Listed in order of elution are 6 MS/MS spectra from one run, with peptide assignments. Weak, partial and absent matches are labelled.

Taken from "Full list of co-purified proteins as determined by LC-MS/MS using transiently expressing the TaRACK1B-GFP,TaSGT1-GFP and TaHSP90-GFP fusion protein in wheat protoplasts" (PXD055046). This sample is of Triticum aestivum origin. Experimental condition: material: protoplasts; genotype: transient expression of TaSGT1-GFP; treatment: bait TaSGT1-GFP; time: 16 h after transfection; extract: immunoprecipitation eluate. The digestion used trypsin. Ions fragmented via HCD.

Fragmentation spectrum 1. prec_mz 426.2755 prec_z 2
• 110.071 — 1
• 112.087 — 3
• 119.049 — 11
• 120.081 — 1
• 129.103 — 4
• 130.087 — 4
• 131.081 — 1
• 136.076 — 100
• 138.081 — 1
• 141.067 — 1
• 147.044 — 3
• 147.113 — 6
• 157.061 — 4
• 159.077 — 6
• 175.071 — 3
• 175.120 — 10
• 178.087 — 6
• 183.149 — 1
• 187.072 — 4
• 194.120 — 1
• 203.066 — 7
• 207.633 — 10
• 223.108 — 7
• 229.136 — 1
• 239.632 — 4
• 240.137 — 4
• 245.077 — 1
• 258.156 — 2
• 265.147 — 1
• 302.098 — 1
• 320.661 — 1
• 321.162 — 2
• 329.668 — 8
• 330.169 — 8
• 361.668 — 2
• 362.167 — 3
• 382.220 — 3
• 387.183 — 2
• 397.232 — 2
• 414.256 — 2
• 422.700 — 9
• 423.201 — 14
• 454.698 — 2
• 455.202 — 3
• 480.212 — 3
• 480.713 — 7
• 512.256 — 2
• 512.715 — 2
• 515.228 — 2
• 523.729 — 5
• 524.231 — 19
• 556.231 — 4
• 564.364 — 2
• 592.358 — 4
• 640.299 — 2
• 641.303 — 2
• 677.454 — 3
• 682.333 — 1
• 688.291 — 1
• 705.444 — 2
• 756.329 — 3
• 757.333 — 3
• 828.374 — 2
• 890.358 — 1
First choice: RPQPLIK
Probability correct: 50%
Explained peaks: 112.09 = imm. R-NH3; 129.10 = y1-H2O; 130.09 = y1-NH3; 147.11 = y1; 240.14 = b4^2; 382.22 = b3; 564.36 = a5; 592.36 = b5; 705.44 = b6

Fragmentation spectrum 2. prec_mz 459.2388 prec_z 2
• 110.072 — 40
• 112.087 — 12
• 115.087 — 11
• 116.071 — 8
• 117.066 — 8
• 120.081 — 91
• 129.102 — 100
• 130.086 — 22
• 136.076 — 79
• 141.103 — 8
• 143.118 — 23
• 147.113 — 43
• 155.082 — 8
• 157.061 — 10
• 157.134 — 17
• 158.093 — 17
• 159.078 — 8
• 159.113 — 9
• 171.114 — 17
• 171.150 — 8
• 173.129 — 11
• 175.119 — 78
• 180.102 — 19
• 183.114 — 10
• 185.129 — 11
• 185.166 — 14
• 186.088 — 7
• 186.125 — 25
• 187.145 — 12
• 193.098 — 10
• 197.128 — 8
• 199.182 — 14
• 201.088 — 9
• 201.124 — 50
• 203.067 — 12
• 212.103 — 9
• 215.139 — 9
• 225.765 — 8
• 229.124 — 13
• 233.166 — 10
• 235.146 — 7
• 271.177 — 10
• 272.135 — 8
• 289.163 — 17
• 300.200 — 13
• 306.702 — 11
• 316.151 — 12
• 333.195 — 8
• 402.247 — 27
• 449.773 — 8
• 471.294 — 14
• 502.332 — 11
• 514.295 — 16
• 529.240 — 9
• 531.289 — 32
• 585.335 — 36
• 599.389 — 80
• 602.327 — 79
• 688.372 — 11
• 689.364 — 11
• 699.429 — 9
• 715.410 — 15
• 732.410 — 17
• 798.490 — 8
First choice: SDLAEIGGR
Probability correct: 45%
Next best: SDIAEIGGR (45%)
Explained peaks, assuming the first: 112.09 = imm. R-NH3; 158.09 = y1-NH3; 175.12 = y1; 203.07 = b2; 272.14 = y3-NH3; 289.16 = y3; 316.15 = b3; 402.25 = y4; 531.29 = y5; 602.33 = y6; 715.41 = y7

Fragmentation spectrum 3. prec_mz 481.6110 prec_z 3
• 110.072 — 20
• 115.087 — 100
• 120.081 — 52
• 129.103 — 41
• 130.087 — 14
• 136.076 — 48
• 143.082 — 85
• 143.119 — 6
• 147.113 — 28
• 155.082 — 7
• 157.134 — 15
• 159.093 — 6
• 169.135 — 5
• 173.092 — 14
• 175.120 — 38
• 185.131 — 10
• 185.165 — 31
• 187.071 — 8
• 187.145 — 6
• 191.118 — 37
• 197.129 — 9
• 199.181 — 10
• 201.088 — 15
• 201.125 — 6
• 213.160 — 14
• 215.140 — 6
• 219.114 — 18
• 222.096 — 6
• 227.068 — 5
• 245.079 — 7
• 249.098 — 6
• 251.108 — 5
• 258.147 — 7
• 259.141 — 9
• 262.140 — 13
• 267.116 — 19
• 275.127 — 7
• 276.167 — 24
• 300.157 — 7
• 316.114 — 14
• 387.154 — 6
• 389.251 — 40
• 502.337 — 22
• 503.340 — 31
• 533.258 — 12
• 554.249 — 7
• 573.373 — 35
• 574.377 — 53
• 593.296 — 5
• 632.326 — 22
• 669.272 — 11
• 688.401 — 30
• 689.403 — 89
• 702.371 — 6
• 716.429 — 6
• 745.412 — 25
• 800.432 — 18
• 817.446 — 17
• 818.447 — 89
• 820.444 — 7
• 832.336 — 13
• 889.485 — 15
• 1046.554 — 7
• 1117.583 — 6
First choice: unidentified

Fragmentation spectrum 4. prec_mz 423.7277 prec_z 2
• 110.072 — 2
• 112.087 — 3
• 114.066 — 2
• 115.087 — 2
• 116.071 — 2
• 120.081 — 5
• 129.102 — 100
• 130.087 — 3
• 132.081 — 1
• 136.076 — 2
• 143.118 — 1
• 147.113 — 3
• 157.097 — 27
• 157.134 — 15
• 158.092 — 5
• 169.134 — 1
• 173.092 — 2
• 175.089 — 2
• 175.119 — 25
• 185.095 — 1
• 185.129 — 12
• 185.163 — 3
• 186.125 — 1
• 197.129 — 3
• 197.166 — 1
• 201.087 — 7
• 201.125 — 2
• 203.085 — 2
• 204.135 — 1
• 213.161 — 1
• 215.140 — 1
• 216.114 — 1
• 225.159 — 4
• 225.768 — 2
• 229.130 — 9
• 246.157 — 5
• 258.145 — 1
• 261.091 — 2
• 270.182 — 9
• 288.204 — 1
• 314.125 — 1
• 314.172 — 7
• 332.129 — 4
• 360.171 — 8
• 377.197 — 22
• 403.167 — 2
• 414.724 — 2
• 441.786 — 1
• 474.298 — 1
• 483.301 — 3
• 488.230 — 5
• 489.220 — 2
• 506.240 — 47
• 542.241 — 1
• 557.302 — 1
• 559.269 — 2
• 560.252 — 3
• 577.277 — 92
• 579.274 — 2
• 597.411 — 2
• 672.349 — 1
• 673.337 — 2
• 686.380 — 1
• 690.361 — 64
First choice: GVLAEMAR
Probability correct: 95%
Calculated monoisotopic mass: 845.4429 Da; Matched intensity: 89%; Bonds covered: 6 of 7; Protein: VWFA domain-containing protein (LOC123088579, A0A3B6TB53); Order not fixed by the main ion series: G1-V2
Explained peaks: 112.09 = imm. R-NH3; 129.10 = a2; 157.10 = b2; 157.13 = int LA-CO; 158.09 = y1-NH3; 173.09 = int AE-CO; 175.09 = int MA-CO; 175.12 = y1; 185.13 = int LA; 185.16 = int VL-CO; 201.09 = int AE; 203.09 = int MA; 213.16 = int VL; 229.13 = y2-NH3; 246.16 = y2; 261.09 = int EM; 270.18 = b3; 314.17 = int LAE; 332.13 = int AEM; 360.17 = y3-NH3; 377.20 = y3; 403.17 = int AEMA; 414.72 = precursor-H2O^2; 488.23 = y4-H2O; 506.24 = y4; 559.27 = y5-H2O; 560.25 = y5-NH3; 577.28 = y5; 673.34 = y6-NH3; 690.36 = y6

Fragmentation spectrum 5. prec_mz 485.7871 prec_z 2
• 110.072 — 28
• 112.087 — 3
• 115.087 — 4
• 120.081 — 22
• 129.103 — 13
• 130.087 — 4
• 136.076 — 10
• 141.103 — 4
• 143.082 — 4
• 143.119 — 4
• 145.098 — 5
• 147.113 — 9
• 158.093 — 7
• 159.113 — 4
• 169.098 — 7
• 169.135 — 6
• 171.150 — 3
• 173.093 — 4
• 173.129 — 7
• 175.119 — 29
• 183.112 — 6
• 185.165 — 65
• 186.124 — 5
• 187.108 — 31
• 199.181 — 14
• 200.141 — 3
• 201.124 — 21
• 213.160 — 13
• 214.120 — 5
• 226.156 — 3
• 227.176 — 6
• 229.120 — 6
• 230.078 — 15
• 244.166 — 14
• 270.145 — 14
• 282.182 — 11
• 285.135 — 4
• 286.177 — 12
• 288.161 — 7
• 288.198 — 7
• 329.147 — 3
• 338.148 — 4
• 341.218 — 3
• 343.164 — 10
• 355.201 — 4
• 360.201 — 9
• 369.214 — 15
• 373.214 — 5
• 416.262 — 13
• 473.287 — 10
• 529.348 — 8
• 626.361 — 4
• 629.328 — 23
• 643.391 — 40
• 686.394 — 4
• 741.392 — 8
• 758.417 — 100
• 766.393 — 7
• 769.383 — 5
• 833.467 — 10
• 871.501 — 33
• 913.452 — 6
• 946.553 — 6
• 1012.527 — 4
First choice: VLDNLQLR
Probability correct: 50%
Next best: VLDNLQIR (50%)
Explained peaks, assuming the first: 112.09 = imm. R-NH3; 158.09 = y1-NH3; 175.12 = y1; 185.17 = a2; 201.12 = int LD-CO; 213.16 = b2; 229.12 = int LD; 230.08 = int DN; 343.16 = int LDN; 416.26 = y3; 529.35 = y4; 626.36 = y5-NH3; 643.39 = y5; 741.39 = y6-NH3; 758.42 = y6; 871.50 = y7
Likely interfering peptide: ATAEHLFNVINAR (3+), giving 173.09 = b2; 360.20 = y3; 473.29 = y4; 686.39 = y6; 833.47 = y7; 946.55 = y8

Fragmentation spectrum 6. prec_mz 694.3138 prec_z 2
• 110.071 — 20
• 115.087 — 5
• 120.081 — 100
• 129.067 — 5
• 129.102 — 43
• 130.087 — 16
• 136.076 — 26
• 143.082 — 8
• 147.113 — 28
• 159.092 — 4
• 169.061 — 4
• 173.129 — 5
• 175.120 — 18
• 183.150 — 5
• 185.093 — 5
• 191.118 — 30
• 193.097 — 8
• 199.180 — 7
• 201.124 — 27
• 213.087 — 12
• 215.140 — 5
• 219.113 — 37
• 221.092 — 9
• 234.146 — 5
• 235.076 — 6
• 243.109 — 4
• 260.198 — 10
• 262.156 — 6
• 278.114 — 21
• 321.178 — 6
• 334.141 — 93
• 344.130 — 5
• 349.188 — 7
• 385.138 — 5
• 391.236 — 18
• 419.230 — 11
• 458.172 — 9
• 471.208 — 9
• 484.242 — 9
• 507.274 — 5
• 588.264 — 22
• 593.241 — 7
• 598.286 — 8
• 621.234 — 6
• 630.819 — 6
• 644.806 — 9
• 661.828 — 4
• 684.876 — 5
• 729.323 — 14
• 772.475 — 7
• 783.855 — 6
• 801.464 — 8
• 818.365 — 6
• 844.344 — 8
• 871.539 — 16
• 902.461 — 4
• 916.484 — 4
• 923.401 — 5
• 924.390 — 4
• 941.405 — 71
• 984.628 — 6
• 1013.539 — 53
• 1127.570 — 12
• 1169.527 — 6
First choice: unidentified